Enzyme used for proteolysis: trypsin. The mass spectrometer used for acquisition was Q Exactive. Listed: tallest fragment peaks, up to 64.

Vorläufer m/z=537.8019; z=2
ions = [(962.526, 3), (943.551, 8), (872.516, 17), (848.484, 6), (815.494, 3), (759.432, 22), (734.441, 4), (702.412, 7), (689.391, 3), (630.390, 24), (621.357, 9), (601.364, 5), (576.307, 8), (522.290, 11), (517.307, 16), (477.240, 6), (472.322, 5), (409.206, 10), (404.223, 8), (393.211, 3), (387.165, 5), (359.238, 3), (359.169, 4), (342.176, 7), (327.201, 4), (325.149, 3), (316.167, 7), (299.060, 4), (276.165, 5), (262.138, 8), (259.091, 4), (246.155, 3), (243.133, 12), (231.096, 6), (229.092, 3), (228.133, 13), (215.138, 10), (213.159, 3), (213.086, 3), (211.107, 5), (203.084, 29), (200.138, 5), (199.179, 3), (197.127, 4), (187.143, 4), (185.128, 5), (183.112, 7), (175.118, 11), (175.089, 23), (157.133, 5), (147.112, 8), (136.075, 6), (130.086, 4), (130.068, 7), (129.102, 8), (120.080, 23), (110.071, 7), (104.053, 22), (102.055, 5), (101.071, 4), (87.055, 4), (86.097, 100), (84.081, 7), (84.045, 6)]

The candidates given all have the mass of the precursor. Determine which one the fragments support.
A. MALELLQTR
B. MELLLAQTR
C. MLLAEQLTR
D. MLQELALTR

A - MALELLQTR. Match counts for b and y ions: 10 for A, 4 for B, 4 for C and 4 for D.

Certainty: very strong
Ion assignments: 84.05 (imm(E-H2O)) | 86.10 (imm(L/I)) | 101.07 (imm(Q)) | 102.06 (imm(E)) | 104.05 (imm(M)) | 157.13 (internal AL-CO) | 175.09 (a2) | 175.12 (y1) | 185.13 (internal AL) | 203.08 (b2) | 215.14 (internal LE-CO) | 243.13 (internal LE) | 276.17 (y2) | 316.17 (b3) | 404.22 (y3) | 517.31 (y4) | 630.39 (y5) | 759.43 (y6) | 872.52 (y7) | 943.55 (y8)
Probable co-eluting peptide: LNNLVLFDK, 2+, precursor 538.31. Ions: 147.11 (y1) | 228.13 (b2) | 262.14 (y2) | 342.18 (b3) | 409.21 (y3) | 522.29 (y4) | 621.36 (y5) | 734.44 (y6) | 848.48 (y7) | 962.53 (y8)